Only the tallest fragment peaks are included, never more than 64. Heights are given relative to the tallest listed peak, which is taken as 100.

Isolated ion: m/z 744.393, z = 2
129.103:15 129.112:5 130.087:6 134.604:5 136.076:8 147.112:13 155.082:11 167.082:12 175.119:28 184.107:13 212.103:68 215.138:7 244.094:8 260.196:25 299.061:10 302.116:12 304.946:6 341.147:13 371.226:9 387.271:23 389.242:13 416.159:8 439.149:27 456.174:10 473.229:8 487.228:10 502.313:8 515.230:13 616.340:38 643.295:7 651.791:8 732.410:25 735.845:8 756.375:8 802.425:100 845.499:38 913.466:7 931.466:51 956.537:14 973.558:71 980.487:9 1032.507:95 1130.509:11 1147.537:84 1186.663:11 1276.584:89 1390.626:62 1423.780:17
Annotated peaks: 147.112 is y1 +K, 260.196 is y2 +I, 389.242 is y3 +E, 732.410 is y6 +TEI, 845.499 is y7 +L, 973.558 is y8 +Q, 1186.663 is y10 +NV, 155.082 is b2 +PG, 302.116 is b3 +M[Oxidation], 416.159 is b4 +N, 515.230 is b5 +V, 643.295 is b6 +Q, 756.375 is b7 +L, 129.103 is y1-H2O, 130.087 is y1-NH3, 371.226 is y3-H2O, 956.537 is y8-NH3
Top candidate: PGM[Oxidation]NVQLTEIEIK (95%)
PTMs: oxidation on M3 | Calculated mass: 1486.7701 Da | Matched intensity: 26% | Backbone bonds with an ion: 9 of 12 | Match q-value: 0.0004 | Precursor neutral mass: 1486.771 Da | Order not fixed by the main ion series: P1-G2, T8-I10

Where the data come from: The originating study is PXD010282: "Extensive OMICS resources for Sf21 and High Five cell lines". Organisms in this study: Spodoptera frugiperda and Trichoplusia ni. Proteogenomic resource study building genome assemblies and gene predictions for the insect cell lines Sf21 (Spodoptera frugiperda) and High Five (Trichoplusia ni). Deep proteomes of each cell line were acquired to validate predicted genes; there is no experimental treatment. Recorded for this sample: strain: High Five; material: cells; extract: tryptic peptides, high pH reversed-phase prefractionated; method: MaxQuant Andromeda peak list, HCD FTMS. Proteolysis: trypsin. The peak lists were processed by MaxQuant, which moves fragments of known charge to their 1+ m/z.